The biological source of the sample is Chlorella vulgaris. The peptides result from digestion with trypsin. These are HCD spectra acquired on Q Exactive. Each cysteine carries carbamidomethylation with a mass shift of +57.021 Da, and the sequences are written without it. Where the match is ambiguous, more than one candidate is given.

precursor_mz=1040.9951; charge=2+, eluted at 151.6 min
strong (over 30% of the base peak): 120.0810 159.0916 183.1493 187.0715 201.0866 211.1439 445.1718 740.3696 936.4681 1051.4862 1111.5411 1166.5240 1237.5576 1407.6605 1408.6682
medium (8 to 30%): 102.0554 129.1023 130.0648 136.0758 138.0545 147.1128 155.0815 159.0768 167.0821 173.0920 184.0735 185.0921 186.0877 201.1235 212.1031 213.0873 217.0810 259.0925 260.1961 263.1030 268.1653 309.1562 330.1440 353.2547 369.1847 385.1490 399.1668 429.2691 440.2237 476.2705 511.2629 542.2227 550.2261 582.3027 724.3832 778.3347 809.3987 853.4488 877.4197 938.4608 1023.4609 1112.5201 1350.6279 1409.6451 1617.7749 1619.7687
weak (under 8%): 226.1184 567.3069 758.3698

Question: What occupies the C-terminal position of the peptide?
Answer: Lysine, K.

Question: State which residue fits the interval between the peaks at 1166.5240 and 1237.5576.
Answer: gap=71.0336; residue=alanine (A); residue mass=71.0371

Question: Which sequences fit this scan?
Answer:
1) GGSFDPLGLADDPDTFSELK, 90%

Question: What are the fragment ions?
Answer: 102.06 is E immonium | 120.08 is F immonium | 129.10 is y1-H2O | 147.11 is y1 | 184.07 is b3-H2O | 260.20 is y2 | 268.17 is int(PLG) | 476.27 is y4 | 724.38 is y6 | 809.40 is y15^2 | 936.47 is y8 | 1051.49 is y9 | 1166.52 is y10 | 1237.56 is y11 | 1350.63 is y12 | 1407.66 is y13 | 1408.67 is y13 13C | 1617.77 is y15

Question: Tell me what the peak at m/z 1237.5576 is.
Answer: You are looking at y11 at m/z 1237.5576, which corresponds to the last 11 residues (ADDPDTFSELK), charge 1+.

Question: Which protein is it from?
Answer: Chlorophyll a-b binding protein, chloroplastic (D9Q98_006051, A0A9D4Z0X1), residues 195 to 214.

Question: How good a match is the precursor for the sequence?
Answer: Calculated m/z 1040.9891 implies an error of +5.7 ppm.